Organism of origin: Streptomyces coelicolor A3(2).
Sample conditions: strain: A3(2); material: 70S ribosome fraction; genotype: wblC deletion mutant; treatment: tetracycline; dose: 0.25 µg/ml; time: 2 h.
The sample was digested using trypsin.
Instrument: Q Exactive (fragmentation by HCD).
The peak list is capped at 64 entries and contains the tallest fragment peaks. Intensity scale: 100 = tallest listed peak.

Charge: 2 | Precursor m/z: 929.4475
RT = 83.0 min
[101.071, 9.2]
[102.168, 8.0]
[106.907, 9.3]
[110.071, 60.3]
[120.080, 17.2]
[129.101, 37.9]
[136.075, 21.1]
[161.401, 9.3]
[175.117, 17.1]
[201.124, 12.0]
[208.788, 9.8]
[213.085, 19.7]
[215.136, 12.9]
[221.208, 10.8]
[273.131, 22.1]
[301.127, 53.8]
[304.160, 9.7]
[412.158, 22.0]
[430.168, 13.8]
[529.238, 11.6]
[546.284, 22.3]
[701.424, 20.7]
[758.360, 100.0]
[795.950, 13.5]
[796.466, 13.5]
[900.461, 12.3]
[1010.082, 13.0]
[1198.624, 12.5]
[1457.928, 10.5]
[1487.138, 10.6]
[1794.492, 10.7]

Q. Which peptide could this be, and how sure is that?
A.
#1 HYEVMVILDPDLEER	99%

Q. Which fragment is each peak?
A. y1 (175.117), y2 (304.160), y4 (546.284), y6 (758.360), y10 (1198.624), b2 (301.127), b3 (430.168), b4 (529.238), b3-H2O (412.158), a2 (273.131), internal DP (213.085), immonium H (110.071), immonium Y (136.075)

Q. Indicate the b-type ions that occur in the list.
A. b2, b3 and b4.